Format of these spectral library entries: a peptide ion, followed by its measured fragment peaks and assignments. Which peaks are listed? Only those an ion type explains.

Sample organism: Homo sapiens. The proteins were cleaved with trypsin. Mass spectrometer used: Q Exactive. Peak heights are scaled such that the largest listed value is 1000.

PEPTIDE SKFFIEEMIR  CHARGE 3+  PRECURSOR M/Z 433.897
102.055|569 "immonium E"
104.053|203 "immonium M"
120.081|943 "immonium F"
158.093|103 "y1-NH3"
175.119|841 "y1"
198.124|94 "b2-H2O"
216.135|180 "b2"
267.147|189 "int. FF-CO"
271.177|205 "y2-NH3"
288.203|367 "y2"
295.143|208 "int. FF"
345.190|178 "b3-H2O"
363.204|199 "b3"
408.226|90 "int. FFI"
419.243|678 "y3"
423.239|96 "int. KFF"
482.276|139 "a4"
510.271|574 "b4"
530.277|156 "y4-H2O"
548.286|1000 "y4"
623.351|113 "b5"
659.317|402 "y5-H2O"
677.328|869 "y5"
How sure: near certain

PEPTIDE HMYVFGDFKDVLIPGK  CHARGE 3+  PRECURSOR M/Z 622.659
110.072|413 "immonium H"
120.081|323 "immonium F"
129.102|512 "y1-H2O"
130.087|126 "y1-NH3"
136.076|82 "immonium Y"
147.113|263 "y1"
186.124|76 "y2-H2O"
187.107|39 "y2-NH3"
204.134|312 "y2"
215.103|74 "int. DV"
241.112|44 "a2"
269.107|371 "b2"
283.176|71 "y3-H2O"
295.112|82 "int. MY"
301.187|1000 "y3"
320.123|42 "int. FGD"
328.187|84 "int. DVL"
414.158|100 "b3-H2O"
414.271|72 "y4"
432.169|128 "b3"
531.237|123 "b4"
620.775|88 "b10^2"
670.313|44 "b11^2"
678.311|88 "b5"
741.449|42 "y7"
850.351|116 "b7"
997.417|29 "b8"
How sure: near certain

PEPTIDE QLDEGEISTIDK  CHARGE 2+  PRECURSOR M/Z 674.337
101.071|190 "a1"
102.056|75 "immonium E"
129.102|285 "y1-H2O"
147.113|335 "y1"
214.155|579 "a2"
224.139|208 "b2-H2O"
225.123|272 "b2-NH3"
242.150|183 "b2"
245.076|367 "int. DE"
262.139|570 "y2"
302.098|171 "int. DEG"
339.167|154 "b3-H2O"
340.149|279 "b3-NH3"
357.177|78 "b3"
375.223|175 "y3"
476.268|127 "y4"
526.216|118 "b5-NH3"
563.303|584 "y5"
654.268|127 "b6-H2O"
665.330|1000 "precursor-H2O^2"
676.389|422 "y6"
862.452|641 "y8"
955.430|206 "b9-H2O"
991.494|231 "y9"
1106.520|488 "y10"
How sure: near certain

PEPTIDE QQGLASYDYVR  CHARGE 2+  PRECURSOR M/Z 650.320
101.071|187 "a1"
136.075|246 "immonium Y"
175.119|355 "y1"
239.114|203 "b2-H2O"
240.097|358 "b2-NH3"
257.124|127 "b2"
274.187|47 "y2"
296.135|126 "b3-H2O"
297.119|593 "b3-NH3"
409.220|50 "b4-H2O"
410.204|160 "b4-NH3"
437.251|509 "y3"
552.275|155 "y4"
641.314|922 "precursor-H2O^2"
715.341|245 "y5"
802.368|816 "y6"
845.375|124 "b8-H2O"
855.396|43 "y7-H2O"
873.409|1000 "y7"
986.483|133 "y8"
1008.440|49 "b9-H2O"
1043.516|690 "y9"
How sure: near certain

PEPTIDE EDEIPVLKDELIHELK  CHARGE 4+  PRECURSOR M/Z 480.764
102.055|585 "a1"
110.072|319 "immonium H"
129.102|878 "y1-H2O"
130.086|235 "y1-NH3"
147.113|429 "y1"
227.066|424 "b2-H2O"
245.076|224 "b2"
260.197|396 "y2"
478.616|1000 "y12^3"
526.299|501 "y4"
562.817|240 "y9^2"
619.361|535 "y10^2"
717.422|336 "y12^2"
996.534|362 "y8"
How sure: near certain